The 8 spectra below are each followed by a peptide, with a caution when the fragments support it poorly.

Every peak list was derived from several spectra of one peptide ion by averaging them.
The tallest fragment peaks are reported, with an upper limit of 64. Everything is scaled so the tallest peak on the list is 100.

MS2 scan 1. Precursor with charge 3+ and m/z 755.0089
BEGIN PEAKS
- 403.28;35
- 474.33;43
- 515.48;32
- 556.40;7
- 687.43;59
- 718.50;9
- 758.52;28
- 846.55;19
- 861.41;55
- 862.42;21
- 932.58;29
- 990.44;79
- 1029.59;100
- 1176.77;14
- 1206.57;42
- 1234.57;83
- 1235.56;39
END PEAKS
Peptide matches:
* SRGGDSWDEPFPSSAAAAAGGGGR, 90%
Cleavages seen: 9 of 23
Explained peaks:
1029.59 → y13
1234.57 → b11
990.44 → b9
687.43 → y9
861.41 → b8
474.33 → y6
1206.57 → a11
1235.56 → b11 13C
403.28 → y5
515.48 → y13++
932.58 → y12
758.52 → y10
862.42 → b8 13C
1176.77 → y14
718.50 → a7

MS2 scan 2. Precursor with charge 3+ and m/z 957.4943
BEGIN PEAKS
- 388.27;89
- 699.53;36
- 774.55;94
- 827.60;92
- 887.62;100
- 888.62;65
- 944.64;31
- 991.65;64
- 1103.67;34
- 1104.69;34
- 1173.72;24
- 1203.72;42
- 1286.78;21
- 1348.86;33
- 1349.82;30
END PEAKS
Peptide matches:
* RFSANVVLGSGDTFAGTSLYAGTPLGPSK, 90%
Cleavages seen: 9 of 28
Explained peaks:
887.62 → b8
774.55 → b7
827.60 → y9
388.27 → y4
888.62 → b8 13C
1203.72 → b12
699.53 → y7
1103.67 → y11
1348.86 → y14
944.64 → b9
1349.82 → y14 13C
1173.72 → y12-NH3
1286.78 → b13-H2O

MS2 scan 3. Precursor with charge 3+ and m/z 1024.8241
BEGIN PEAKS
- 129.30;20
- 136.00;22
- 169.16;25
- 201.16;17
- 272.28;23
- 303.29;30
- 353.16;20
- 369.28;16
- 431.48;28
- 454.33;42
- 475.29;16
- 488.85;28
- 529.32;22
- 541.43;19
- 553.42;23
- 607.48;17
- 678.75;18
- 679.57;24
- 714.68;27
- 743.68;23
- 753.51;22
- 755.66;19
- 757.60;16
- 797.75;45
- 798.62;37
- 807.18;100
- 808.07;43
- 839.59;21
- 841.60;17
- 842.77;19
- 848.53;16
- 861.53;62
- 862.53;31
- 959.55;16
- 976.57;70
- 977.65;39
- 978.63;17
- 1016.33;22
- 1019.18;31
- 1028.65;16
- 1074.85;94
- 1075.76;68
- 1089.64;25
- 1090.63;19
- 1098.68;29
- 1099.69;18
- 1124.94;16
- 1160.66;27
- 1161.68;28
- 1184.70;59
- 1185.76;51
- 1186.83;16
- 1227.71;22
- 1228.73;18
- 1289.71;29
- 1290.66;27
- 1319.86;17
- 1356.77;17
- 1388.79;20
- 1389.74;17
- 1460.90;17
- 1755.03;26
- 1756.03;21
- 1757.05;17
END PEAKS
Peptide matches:
* RFGFVTMSTAEEAN(+0.98)AAVEALN(+0.98)GTEVGDRK, 99%
Cleavages seen: 14 of 28
Explained peaks:
807.18 → b15++
976.57 → y9
861.53 → y8
977.65 → y9 13C
862.53 → y8 13C
1019.18 → p-H2O+++
303.29 → y2
1289.71 → y12
1098.68 → b10
488.85 → y9++
431.48 → y8++
1160.66 → y11
714.68 → b13++
1290.66 → y12 13C
1089.64 → y10
1227.71 → b11
839.59 → b7
1388.79 → y13
842.77 → b16++
1090.63 → y10 13C
1228.73 → b11 13C
1099.69 → b10 13C
1389.74 → y13 13C
607.48 → b5
1356.77 → b12 or y26++
959.55 → y9-NH3
475.29 → y4

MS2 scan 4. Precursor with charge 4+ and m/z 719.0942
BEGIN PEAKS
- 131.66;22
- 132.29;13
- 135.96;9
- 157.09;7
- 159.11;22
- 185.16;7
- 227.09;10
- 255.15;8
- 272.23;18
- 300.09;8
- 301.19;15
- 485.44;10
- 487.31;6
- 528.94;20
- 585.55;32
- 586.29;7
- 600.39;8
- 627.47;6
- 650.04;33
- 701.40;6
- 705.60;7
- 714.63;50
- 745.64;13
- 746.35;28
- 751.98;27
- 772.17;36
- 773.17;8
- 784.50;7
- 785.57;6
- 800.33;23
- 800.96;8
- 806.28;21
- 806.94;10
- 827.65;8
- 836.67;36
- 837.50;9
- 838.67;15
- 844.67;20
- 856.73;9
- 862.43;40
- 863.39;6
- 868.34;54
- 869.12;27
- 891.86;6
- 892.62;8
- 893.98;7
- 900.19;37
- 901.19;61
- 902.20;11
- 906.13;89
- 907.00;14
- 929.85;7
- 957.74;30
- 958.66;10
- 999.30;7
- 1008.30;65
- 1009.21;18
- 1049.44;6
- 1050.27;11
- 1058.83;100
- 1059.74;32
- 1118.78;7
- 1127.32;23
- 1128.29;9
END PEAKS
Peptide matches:
* SALADYHTTIEEDEELSGRENLQPR, 99%
Cleavages seen: 15 of 24
Explained peaks:
1058.83 → y18++
906.13 → y23+++
1008.30 → y17++
901.19 → y15++
868.34 → y22+++ or b23+++
772.17 → y13++
836.67 → y14++
650.04 → y11++
585.55 → y10++
957.74 → y16++
751.98 → y19+++
1127.32 → y19++
159.11 → b2
806.28 → y20+++
844.67 → y21+++
528.94 → y9++
272.23 → y2 or b3
485.44 → y8++
135.96 → Imm-Y
705.60 → y12-H2O++
157.09 → y1-H2O
891.86 → y15-H2O++
627.47 → y5
1049.44 → y18-H2O++

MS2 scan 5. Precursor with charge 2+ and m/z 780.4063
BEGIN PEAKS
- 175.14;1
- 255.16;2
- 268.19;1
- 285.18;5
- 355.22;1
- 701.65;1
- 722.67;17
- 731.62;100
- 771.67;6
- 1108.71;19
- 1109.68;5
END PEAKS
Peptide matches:
* RKS(+79.97)PATIAPAAGSPR, 45%
* RKSPATIAPAAGS(+79.97)PR, 15%
These differ only in where the modification sits.
Explained peaks under the best match:
731.62 → p-H3PO4++
1108.71 → y12
771.67 → p-H2O++
1109.68 → y12 13C
285.18 → b2
255.16 → y2-NH3
175.14 → y1
268.19 → b2-NH3

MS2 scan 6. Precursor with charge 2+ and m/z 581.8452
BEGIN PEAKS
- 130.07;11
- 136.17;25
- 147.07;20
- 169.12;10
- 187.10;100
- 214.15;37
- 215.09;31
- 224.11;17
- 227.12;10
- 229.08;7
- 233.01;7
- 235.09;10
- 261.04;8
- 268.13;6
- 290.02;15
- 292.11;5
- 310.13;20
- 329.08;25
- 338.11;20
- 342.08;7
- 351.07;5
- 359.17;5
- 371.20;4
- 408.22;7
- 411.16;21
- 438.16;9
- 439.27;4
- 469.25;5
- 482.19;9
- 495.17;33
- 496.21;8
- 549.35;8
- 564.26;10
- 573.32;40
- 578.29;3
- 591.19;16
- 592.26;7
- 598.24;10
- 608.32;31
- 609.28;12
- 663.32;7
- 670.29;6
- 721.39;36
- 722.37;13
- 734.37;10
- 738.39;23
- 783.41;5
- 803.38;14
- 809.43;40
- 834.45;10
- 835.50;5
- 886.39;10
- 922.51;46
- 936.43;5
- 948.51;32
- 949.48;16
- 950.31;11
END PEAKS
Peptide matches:
* TLNILIGAYGK, 98%
Cleavages seen: 7 of 10
Explained peaks:
187.10 → a2
721.39 → y7
495.17 → y5
948.51 → y9
608.32 → y6
329.08 → b3
136.17 → Imm-Y
147.07 → y1
949.48 → y9 13C
722.37 → y7 13C
609.28 → y6 13C
130.07 → y1-NH3
834.45 → y8
438.16 → y4
496.21 → y5 13C
835.50 → y8 13C

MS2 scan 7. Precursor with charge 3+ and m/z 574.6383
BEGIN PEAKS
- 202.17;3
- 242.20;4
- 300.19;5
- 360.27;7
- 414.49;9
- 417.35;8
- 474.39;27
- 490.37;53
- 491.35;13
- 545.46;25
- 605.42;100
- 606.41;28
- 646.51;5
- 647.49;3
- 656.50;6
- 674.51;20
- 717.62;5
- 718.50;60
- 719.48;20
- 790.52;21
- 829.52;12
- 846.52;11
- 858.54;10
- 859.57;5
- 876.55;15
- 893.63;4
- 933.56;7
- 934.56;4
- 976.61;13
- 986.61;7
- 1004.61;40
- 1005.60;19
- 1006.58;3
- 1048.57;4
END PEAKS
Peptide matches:
* RLFGVTDSQIDIAMR, 99%
Cleavages seen: 8 of 14
Explained peaks:
605.42 → y5
718.50 → y6
490.37 → y4
1004.61 → b9
606.41 → y5 13C
474.39 → b4
545.46 → a5
719.48 → y6 13C
674.51 → b6
1005.60 → b9 13C
876.55 → b8
976.61 → a9
491.35 → y4 13C
829.52 → y7-NH3
846.52 → y7
858.54 → b8-H2O
417.35 → b3
933.56 → y8
986.61 → b9-H2O
656.50 → b6-H2O
646.51 → a6
1048.57 → y9
242.20 → a2
934.56 → y8 13C

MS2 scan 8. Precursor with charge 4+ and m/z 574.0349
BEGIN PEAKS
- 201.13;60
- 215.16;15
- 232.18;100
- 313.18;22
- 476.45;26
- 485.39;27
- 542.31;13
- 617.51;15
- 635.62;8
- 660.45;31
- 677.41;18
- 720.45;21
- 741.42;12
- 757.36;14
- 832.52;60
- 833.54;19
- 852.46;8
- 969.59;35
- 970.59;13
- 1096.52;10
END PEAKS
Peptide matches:
* VEC(+57.02)C(+57.02)VHALAQGVHTASIIDGR, 90%
Cleavages seen: 4 of 20
Explained peaks:
232.18 → y2
201.13 → a2
832.52 → y8
969.59 → y9
660.45 → y6
485.39 → b8++ or y9++
476.45 → b8-H2O++ or y9-H2O++
833.54 → y8 13C
215.16 → y2-NH3
757.36 → a6
970.59 → y9 13C

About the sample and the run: Material from Zea mays was analysed. MS2 fragmentation method: HCD. MS2 resolution: low (0.5 m/z tolerance).